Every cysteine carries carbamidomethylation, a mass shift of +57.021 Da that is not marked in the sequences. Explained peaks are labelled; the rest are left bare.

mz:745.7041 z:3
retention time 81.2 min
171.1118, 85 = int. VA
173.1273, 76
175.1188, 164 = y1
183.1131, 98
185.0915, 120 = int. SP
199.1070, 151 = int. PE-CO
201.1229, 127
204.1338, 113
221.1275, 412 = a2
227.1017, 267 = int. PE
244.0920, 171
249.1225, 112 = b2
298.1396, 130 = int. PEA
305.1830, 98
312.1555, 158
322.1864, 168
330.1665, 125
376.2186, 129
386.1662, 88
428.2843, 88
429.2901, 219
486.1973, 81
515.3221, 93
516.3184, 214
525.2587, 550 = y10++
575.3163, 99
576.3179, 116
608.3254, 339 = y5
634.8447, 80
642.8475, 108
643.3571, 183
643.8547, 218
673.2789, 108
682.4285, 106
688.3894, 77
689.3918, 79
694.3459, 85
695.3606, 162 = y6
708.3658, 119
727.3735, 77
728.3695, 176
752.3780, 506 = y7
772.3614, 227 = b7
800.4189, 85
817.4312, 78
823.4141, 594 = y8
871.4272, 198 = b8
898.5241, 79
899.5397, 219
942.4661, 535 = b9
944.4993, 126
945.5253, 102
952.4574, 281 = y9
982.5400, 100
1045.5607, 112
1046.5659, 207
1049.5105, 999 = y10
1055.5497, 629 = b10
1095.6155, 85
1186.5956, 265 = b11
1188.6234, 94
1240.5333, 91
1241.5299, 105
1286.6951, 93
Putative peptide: TFTGEHVVALMPEAGSPQHAR (confidence 0.99)
Modified residues: none | Elemental formula: C97H151N29O30S | Monoisotopic mass: 2234.0902 Da | Error: +0.1 ppm | Explained intensity: 56% | Bond coverage: 12 of 20 | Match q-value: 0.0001 | From protein: Ganglioside-induced differentiation-associated protein 1-like 1 (Gdap1l1, Q8VE33)

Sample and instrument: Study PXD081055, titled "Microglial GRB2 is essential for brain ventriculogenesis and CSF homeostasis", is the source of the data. The specimen is from Mus musculus. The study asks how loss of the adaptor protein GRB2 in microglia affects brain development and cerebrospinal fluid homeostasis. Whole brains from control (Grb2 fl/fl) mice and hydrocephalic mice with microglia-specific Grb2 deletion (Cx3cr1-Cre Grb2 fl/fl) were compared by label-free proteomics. Sample details: material: whole brain; genotype: microglia-specific Grb2 knockout (Cx3cr1-Cre Grb2 fl/fl); health: hydrocephalus. Proteins were subjected to digestion with trypsin. Instrument: Q Exactive Plus, HCD.